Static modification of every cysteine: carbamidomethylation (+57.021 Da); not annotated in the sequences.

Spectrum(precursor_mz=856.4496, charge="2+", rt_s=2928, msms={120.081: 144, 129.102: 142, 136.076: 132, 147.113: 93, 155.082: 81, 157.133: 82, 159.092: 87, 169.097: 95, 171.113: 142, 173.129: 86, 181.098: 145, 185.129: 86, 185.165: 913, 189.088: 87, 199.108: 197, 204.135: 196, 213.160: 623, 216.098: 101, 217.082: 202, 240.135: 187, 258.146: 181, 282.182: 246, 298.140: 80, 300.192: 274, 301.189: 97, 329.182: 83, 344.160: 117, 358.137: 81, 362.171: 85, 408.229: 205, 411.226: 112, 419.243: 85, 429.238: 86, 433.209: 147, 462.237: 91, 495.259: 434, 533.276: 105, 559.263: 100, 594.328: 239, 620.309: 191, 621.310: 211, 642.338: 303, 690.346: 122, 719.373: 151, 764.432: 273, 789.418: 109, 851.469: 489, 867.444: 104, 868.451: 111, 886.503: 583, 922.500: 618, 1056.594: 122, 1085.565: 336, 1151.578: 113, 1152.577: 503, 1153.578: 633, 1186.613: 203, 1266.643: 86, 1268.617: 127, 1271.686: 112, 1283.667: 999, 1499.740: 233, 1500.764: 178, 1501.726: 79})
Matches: {"LVSEPTYASGLVSGFGK": "confident, 99%"}
Mods: none
Formula: C78H122N18O25
Mass error: +1.0 ppm
Share of listed intensity explained: 63%
Bond coverage: 13 of 16
From protein: Mitochondrial phosphate carrier protein (FUG_LOCUS55219, A0A4U9EVN5)
Protein's organism: Gibberella zeae
Precursor neutral mass: 1710.885 Da
Stretches of unproven order: L1-V2, G10-L11, G14-F15
Peak identities: 120.081 F immonium, 129.102 y1-H2O, 136.076 Y immonium, 147.113 y1, 171.113 int. GL, 181.098 int. PT-H2O, 185.165 a2, 189.088 int. SE-CO, 199.108 int. PT, 204.135 y2, 213.160 b2, 216.098 int. ASG, 217.082 int. SE, 282.182 b3-H2O, 300.192 b3, 344.160 int. PTY-H2O, 362.171 int. PTY, 408.229 y4, 411.226 b4-H2O, 429.238 b4, 433.209 int. PTYA, 495.259 y5, 594.328 y6, 642.338 y13 2+, 764.432 y8, 851.469 y9, 922.500 y10, 1085.565 y11, 1186.613 y12, 1266.643 y13-NH3, 1283.667 y13, 1499.740 y15
Looks chimeric with: LSGANDPSTFVSAWEK, charge 2, m/z 854.91; its peaks: 258.146 b3, 329.182 b4, 462.237 y3, 533.276 y4, 620.309 y5, 719.373 y6, 1151.578 y10

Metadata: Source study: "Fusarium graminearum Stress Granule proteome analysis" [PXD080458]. The sample is from Fusarium graminearum. Conditions of this sample: extract: stress granule-enriched fraction. The peptides come from proteins digested with trypsin. The experiment used Q Exactive as its mass spectrometer.